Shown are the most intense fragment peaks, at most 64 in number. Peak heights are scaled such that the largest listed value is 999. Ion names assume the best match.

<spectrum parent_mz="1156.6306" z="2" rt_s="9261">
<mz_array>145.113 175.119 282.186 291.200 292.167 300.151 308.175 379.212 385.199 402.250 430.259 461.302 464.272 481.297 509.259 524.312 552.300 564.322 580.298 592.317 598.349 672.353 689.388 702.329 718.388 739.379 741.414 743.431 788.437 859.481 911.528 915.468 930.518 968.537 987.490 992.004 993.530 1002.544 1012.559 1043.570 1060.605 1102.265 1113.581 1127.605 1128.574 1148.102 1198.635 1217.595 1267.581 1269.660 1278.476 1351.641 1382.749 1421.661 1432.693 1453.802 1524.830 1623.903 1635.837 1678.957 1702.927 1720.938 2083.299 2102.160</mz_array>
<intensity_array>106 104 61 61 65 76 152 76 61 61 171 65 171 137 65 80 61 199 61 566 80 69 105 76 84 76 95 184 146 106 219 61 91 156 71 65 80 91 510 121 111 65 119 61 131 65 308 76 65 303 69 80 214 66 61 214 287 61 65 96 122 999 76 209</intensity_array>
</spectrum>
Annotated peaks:
y1 175.119
y7 743.431
y9 911.528
y10 1012.559
y11 1127.605
y12 1198.635
y13 1269.660
y14 1382.749
y15 1453.802
y16 1524.830
y17 1623.903
y18 1720.938
b1 308.175
b4 592.317
b5 689.388
b6 788.437
b7 859.481
b8 930.518
y15-18(2+) 718.388
y18-18 1702.927
b5-17 672.353
a4 564.322
Possible sequences: {"[iTRAQ4plex]-YVGQPVAALAADTPALAEAALR": "99%"}
Mods: an iTRAQ 4-plex tag on the N-terminus; Backbone bonds with an ion: 13 of 21; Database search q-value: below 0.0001; Species: Acidithiobacillus ferrooxidans; Residues whose order the peaks leave open: V2-Q4, P14-A15, L16-L21

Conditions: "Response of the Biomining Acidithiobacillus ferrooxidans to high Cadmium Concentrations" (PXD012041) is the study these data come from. Taxonomy: Acidithiobacillus ferrooxidans ATCC 53993. Recorded for this sample: strain: ATCC 53993; material: cells; itraq mix: control (114), adapted to 100 mM CdSO4 (115), 60 min shock in 75 mM CdSO4 (116). Enzyme used for proteolysis: trypsin. Spectrometer: TripleTOF 5600.